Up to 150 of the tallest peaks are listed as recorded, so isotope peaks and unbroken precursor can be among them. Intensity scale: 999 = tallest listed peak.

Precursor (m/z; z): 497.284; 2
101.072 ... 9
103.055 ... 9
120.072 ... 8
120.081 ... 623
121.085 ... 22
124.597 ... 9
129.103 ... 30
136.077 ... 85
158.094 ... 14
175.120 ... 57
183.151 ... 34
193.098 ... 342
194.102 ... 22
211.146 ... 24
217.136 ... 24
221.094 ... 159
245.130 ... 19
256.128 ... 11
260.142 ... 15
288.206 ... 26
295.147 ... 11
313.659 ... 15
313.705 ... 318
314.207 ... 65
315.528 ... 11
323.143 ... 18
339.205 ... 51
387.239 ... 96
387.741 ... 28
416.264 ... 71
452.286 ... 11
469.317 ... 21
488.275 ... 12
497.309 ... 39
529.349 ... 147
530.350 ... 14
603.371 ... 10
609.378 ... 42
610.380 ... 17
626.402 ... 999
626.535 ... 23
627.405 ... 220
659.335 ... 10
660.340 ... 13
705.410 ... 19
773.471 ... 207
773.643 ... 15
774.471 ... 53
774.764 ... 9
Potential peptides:
#1 GYFPLQLR, very high, 99%
PTMs: none
Molecular formula: C48H72N12O11
Monoisotopic mass: 992.5444 Da
Explained intensity: 92%
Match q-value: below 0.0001
Protein: Neutral zinc metallopeptidase (DEACI_0831, A0A8S0X6R1)
Location: 110-117
Species: Acididesulfobacillus acetoxydans
Measured neutral mass: 992.553 Da
Residues the ladder does not order: G1-Y2
Fragment matches:
y5: 626.402
imm(F): 120.081
a2: 193.098
y5²⁺: 313.705
y5+i: 627.405
y6: 773.471
b2: 221.094
y4: 529.349
y6²⁺: 387.239
imm(Y): 136.077
y3: 416.264
y5²⁺+i: 314.207
y1: 175.120
y6+i: 774.471
internal PLQ: 339.205
y5-NH3: 609.378
internal PL-CO: 183.151
y6²⁺+i: 387.741
y2: 288.206
internal PL: 211.146
internal FP-CO: 217.136
imm(F)+i: 121.085
a2+i: 194.102
internal FP: 245.130
y5-NH3+i: 610.380
y4+i: 530.350
y1-NH3: 158.094
prec-H2O²⁺: 488.275
imm(Q): 101.072

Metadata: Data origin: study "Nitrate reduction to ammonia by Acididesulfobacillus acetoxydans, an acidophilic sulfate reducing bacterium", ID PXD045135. Sample organism: Acididesulfobacillus acetoxydans. Experimental condition: strain: DSM 29876; material: cells; medium: anoxic basal medium with glycerol and yeast extract; time: mid-exponential phase; treatment: nitrate as electron acceptor (20 mM nitrate). Proteins were cut into peptides with trypsin. Fragmentation by HCD; spectra measured on Orbitrap Exploris 480.